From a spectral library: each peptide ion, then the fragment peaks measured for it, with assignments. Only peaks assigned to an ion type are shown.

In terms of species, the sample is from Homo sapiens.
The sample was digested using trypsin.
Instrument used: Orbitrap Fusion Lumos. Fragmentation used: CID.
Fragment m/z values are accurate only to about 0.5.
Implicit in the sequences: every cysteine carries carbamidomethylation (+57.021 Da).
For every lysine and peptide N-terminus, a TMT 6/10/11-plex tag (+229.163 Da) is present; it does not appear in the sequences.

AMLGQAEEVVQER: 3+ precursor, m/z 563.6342
629.7: 1000 y11²⁺ or b10²⁺,
530.6: 887 b8²⁺,
531.3: 717 y4,
466.0: 666 b7²⁺,
432.3: 578 y3 or b2,
401.5: 494 b6²⁺,
630.4: 407 y5,
579.8: 333 b9²⁺,
730.4: 312 b5,
759.4: 262 y6,
304.2: 251 y2,
758.4: 213 b12²⁺,
801.4: 196 b6,
365.9: 188 b5²⁺,
545.3: 162 b3,
480.5: 155 y8²⁺,
888.4: 102 y7,
445.0: 98 y7²⁺,
1059.6: 83 b8,
602.4: 62 b4,
415.2: 55 y3-NH3,
930.5: 53 b7,
514.4: 48 y4-NH3,
380.3: 43 y6²⁺,
513.3: 43 y4-H2O
How sure: secure

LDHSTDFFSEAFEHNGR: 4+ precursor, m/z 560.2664
597.5: 1000 y10²⁺,
740.7: 986 b11²⁺,
298.2: 909 b3²⁺,
449.9: 892 b6²⁺,
483.2: 886 y4,
458.3: 710 b2,
341.9: 653 b4²⁺,
523.6: 639 y9²⁺ or b7²⁺,
415.7: 638 y7²⁺,
705.2: 633 b10²⁺,
731.6: 594 b11-H2O²⁺,
612.3: 518 y5,
728.3: 366 y12²⁺,
759.3: 320 y6,
346.2: 292 y3,
613.3: 267 y5 isotope,
484.2: 261 y4 isotope,
459.3: 219 b2 isotope,
760.3: 199 y6 isotope,
830.3: 151 y7
How sure: secure

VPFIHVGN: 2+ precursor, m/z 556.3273
412.2: 1000 b5²⁺,
461.8: 570 b6²⁺,
547.7: 494 precursor-H2O²⁺,
490.3: 395 b7²⁺,
686.5: 368 y6 or b4,
823.5: 183 b5,
426.2: 92 y4 or b2,
783.4: 89 y7,
329.2: 71 b1,
289.2: 48 y3
How sure: probable

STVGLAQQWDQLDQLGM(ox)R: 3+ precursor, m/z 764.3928
957.1: 1000 b15²⁺,
779.0: 489 b12²⁺,
687.5: 453 b5,
735.4: 437 y6,
379.3: 356 y3,
1014.6: 312 b8,
600.9: 302 b9²⁺,
492.2: 238 y4,
886.5: 225 b7,
1091.5: 211 y9,
827.5: 174 b13-H2O²⁺,
848.5: 164 y7,
517.4: 161 b3,
620.4: 146 y5,
976.5: 129 y8,
985.5: 127 b16²⁺,
1277.7: 127 y10,
639.4: 122 y10²⁺,
900.6: 107 b14²⁺,
507.8: 104 b8²⁺,
1200.6: 99 b9,
703.4: 88 y11²⁺,
948.1: 85 b15-H2O²⁺,
1059.1: 77 b17²⁺,
758.5: 68 b6,
722.5: 63 b11²⁺,
736.5: 62 y6 isotope,
1315.7: 60 b10,
1015.6: 52 b8 isotope,
958.5: 51 y8-H2O,
718.4: 49 y6-NH3,
574.4: 48 b4,
658.4: 44 b10²⁺,
887.6: 41 b7 isotope,
694.5: 40 y11-H2O²⁺,
1092.5: 39 y9 isotope
How sure: secure